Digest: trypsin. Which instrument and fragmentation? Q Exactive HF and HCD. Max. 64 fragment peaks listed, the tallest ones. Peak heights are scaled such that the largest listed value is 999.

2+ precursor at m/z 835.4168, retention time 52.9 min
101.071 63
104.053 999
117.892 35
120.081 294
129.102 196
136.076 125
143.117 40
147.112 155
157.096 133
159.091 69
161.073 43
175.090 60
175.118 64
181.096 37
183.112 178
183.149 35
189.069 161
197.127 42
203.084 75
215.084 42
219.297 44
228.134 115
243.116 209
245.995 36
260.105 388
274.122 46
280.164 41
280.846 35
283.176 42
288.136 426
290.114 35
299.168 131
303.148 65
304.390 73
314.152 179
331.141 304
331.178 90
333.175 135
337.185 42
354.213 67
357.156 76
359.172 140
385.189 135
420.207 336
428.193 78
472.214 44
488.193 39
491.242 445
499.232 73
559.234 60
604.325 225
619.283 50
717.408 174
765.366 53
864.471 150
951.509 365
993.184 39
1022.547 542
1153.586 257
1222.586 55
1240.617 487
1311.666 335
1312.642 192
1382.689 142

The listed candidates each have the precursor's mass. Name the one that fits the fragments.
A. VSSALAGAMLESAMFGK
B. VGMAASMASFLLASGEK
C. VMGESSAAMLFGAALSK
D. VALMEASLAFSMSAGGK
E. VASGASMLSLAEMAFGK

VGMAASMASFLLASGEK, candidate B. A count of matched b and y ions gives 1 for A, 16 for B, 3 for C, 1 for D and 1 for E.

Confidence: 0.99
Annotated peaks:
  104.053 Imm-M
  1022.547 y10
  1240.617 y12
  491.242 y5
  288.136 b3
  260.105 int(GMA)
  951.509 y9
  420.207 y4
  1311.666 y13
  331.141 int(GMAA)
  120.081 Imm-F
  1153.586 y11
  604.325 y6
  129.102 a2
  717.408 y7
  189.069 int(GM)
  147.112 y1
  864.471 y8
  1382.689 y14
  359.172 b4
  333.175 y3
  157.096 b2
  331.178 a4
  203.084 int(MA)
  499.232 b6-H2O
  175.090 int(MA-CO)
  274.122 int(MAA)
  161.073 int(GM-CO)
  290.114 int(ASM)